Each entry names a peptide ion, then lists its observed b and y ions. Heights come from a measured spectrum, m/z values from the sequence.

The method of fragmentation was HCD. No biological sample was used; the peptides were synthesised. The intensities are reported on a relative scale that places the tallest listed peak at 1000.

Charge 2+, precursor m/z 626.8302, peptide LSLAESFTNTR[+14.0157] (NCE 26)
189.13|30 (y1)
201.12|260 (b2)
290.18|40 (y2)
314.21|190 (b3)
385.24|190 (b4)
404.23|100 (y3)
434.71|30 (y7(2+))
470.23|60 (y8(2+))
505.27|310 (y4)
514.29|90 (b5)
526.77|230 (y9(2+))
570.29|70 (y10(2+))
601.32|40 (b6)
652.34|390 (y5)
739.37|960 (y6)
748.39|10 (b7)
868.42|1000 (y7)
939.45|880 (y8)
1052.54|220 (y9)
1139.57|120 (y10)

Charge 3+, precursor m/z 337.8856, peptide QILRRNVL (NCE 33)
132.10|438 (y1)
231.17|62 (y2)
329.21|625 (y5(2+))
334.22|94 (b5(2+))
385.75|1000 (y6(2+))
391.24|156 (b6(2+))
440.78|94 (b7(2+))
442.30|281 (y7(2+))
501.31|94 (y4)
511.34|94 (b4)

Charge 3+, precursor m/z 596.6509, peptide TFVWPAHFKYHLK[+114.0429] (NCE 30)
249.12|480 (b2)
261.16|150 (y1)
348.19|80 (b3)
374.24|140 (y2)
511.30|60 (y3)
534.27|20 (b4)
543.80|160 (y7(2+))
579.31|60 (y8(2+))
627.84|1000 (y9(2+))
639.33|20 (b10(2+))
674.36|50 (y4)
702.36|10 (b6)
720.88|540 (y10(2+))
770.41|350 (y11(2+))
802.46|60 (y5)
843.95|40 (y12(2+))
949.53|90 (y6)
1086.58|50 (y7)
1157.62|30 (y8)
1254.67|100 (y9)

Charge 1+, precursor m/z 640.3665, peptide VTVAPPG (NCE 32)
173.09|150 (y2)
201.12|30 (b2)
270.14|1000 (y3)
300.19|30 (b3)
341.18|50 (y4)
371.23|40 (b4)
468.28|10 (b5)

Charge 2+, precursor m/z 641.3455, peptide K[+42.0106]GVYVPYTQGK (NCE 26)
147.11|10 (y1)
204.13|50 (y2)
228.13|210 (b2)
327.20|550 (b3)
332.19|40 (y3)
433.24|100 (y4)
490.27|200 (b4)
589.33|190 (b5)
596.30|20 (y5)
693.36|1000 (y6)
792.43|230 (y7)
955.49|370 (y8)
1054.56|110 (y9)
1078.56|10 (b9)
1111.58|100 (y10)